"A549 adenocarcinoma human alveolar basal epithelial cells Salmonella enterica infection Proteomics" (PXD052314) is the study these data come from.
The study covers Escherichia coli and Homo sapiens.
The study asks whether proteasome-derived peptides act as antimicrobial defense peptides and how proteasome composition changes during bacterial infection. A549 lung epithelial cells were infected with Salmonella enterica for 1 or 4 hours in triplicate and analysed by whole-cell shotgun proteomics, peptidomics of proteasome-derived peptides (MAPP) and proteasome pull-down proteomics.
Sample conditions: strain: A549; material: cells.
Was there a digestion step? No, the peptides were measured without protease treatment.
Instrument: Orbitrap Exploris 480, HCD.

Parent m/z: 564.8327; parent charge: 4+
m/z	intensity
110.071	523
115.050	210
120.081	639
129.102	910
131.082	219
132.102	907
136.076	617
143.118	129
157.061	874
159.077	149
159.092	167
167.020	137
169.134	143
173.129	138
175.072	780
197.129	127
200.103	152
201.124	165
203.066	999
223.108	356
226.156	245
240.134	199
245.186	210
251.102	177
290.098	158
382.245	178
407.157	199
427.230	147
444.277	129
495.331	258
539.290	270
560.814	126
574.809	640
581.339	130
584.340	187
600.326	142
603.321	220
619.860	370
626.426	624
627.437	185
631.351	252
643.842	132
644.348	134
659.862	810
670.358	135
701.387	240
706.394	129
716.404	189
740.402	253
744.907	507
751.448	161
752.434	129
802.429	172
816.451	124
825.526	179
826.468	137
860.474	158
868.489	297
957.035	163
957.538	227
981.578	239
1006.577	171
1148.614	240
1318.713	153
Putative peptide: PVKHPELFEALGIAQPKGVLL
Assignment confidence: 99%
Mods: none | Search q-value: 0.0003 | Protein's organism: Homo sapiens | Observed mass: 2255.302 Da
Fragment annotation:
m/z 132.102: y1
m/z 659.862: b12^2
m/z 574.809: b10^2
m/z 120.081: imm(F)
m/z 626.426: y6
m/z 110.071: imm(H)
m/z 539.290: b9^2
m/z 495.331: int. PKGVL
m/z 631.351: b11^2
m/z 1148.614: b10
m/z 957.538: y18-H2O^2
m/z 245.186: y2
m/z 716.404: b13^2
m/z 825.526: y8
m/z 382.245: int. PKGV
m/z 1006.577: b19^2
m/z 957.035: b18^2
m/z 1318.713: b12
m/z 169.134: a2
m/z 444.277: b4-H2O
m/z 197.129: b2